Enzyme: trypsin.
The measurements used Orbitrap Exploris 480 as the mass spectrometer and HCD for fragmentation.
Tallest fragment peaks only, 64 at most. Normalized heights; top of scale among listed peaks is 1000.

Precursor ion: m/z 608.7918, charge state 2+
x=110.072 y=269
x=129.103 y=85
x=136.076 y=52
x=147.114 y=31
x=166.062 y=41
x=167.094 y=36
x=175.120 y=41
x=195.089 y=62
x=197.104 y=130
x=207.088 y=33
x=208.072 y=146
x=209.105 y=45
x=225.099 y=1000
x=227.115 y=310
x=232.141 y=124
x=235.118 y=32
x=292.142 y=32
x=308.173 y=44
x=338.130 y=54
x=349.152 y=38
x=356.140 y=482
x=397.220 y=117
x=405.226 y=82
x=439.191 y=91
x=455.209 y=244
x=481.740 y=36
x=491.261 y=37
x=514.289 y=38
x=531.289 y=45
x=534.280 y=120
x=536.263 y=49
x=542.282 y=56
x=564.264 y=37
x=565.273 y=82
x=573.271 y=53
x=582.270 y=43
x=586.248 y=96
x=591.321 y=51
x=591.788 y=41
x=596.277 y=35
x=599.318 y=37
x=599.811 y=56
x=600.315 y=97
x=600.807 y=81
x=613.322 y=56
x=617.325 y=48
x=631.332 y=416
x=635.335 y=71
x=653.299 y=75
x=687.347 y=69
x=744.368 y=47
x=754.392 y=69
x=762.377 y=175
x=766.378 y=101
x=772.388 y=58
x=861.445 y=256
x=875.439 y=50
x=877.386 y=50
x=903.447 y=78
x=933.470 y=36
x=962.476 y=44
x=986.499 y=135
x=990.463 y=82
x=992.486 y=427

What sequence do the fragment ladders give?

The precursor, m/z 608.7918 with charge state 2+, has neutral mass 1215.569 Da.

Starting from water plus a proton (19.018), the y series reads from the C-terminus:
y2 227.115: +208.097 = a mass that would fit A + H
y4 397.220: +170.105 = a mass that would fit A + V, or G + L/I
y5 534.280: +137.060 = H
y6 631.332: +97.052 = P
y7 762.377: +131.045 = M
y8 861.445: +99.068 = V
y9 992.486: +131.041 = M
MH+ minus the last y ion: 224.09 = a mass that would fit H + S

b ions in order from the N-terminus, measured from a proton (1.007):
b2 225.099: +224.092 = a mass that would fit H + S
b3 356.140: +131.041 = M
b4 455.209: +99.069 = V
b5 586.248: +131.039 = M
b 877.386: +291.138 = a mass that would fit Q + Y
b 990.463: +113.077 = L/I
Delta (MH+ - H2O - last b): 208.10 = a mass that would fit A + H

Given the precursor mass, the b ion at 877.386 and the y ion at 397.220 break bonds that are 57.02 apart: G

These singly charged ions give only part of the sequence: {224.092}MVMPHGL{208.097}. L is written for L/I.

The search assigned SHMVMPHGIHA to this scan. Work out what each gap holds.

224.092: SH, 224.091 by calculation
208.097: HA, 208.096 by calculation
Calculated mass 1215.564 Da; observed 1215.569 Da.

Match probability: 99%
Annotation: 225.10 b2 | 356.14 b3 | 992.49 y9 | 631.33 y6 | 227.12 y2 | 110.07 imm H | 861.45 y8 | 455.21 b4 | 762.38 y7 | 197.10 a2 | 534.28 y5 | 397.22 y4 | 586.25 b5 | 439.19 b8++ | 405.23 PHGI internal | 565.27 y10++ | 990.46 b9 | 195.09 HG internal | 542.28 PHGIH internal | 338.13 b3-H2O | 877.39 b8 | 209.11 y2-H2O | 962.48 a9 | 308.17 HGI internal | 564.26 b10++ | 167.09 HG-CO internal | 207.09 b2-H2O | 292.14 PHG internal | 235.12 PH internal